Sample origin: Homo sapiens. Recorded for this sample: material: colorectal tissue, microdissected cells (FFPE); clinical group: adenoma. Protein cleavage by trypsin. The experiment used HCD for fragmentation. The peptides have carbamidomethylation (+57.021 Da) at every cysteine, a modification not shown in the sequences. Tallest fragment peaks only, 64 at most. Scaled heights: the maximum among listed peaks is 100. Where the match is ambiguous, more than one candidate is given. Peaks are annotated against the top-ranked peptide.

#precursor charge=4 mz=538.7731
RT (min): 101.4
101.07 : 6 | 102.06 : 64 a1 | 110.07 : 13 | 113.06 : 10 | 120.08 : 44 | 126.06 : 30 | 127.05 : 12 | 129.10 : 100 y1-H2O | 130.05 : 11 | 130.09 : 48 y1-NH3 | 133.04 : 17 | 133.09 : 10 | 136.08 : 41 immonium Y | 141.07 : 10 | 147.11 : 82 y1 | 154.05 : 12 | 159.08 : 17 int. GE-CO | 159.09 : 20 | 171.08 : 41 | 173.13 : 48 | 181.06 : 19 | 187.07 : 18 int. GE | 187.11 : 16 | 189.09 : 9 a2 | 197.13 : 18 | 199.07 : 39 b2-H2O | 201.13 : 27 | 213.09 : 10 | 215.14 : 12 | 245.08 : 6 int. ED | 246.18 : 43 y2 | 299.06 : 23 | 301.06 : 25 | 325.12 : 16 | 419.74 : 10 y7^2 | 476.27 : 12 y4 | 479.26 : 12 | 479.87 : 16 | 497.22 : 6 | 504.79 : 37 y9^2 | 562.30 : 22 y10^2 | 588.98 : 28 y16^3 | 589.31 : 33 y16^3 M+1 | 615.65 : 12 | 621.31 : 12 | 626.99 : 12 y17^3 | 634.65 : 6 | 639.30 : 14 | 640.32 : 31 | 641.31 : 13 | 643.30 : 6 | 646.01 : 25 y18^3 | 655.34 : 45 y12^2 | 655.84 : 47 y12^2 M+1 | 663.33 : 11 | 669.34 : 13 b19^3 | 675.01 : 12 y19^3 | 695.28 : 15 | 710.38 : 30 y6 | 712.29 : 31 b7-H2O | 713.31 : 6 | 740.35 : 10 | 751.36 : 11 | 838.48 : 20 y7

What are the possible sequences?
ESGNGRELGEDGLKAYTEVK (near certain)

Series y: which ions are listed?
y1, y2, y4, y6, y7, y9, y10, y12, y16, y17, y18 and y19.

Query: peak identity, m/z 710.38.
The peak at m/z 710.38 is assigned to y6, which represents the last 6 residues (AYTEVK), charge 1+.

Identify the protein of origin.
Aldehyde dehydrogenase X, mitochondrial (ALDH1B1, P30837), residues 487 to 506.

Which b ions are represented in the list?
b19.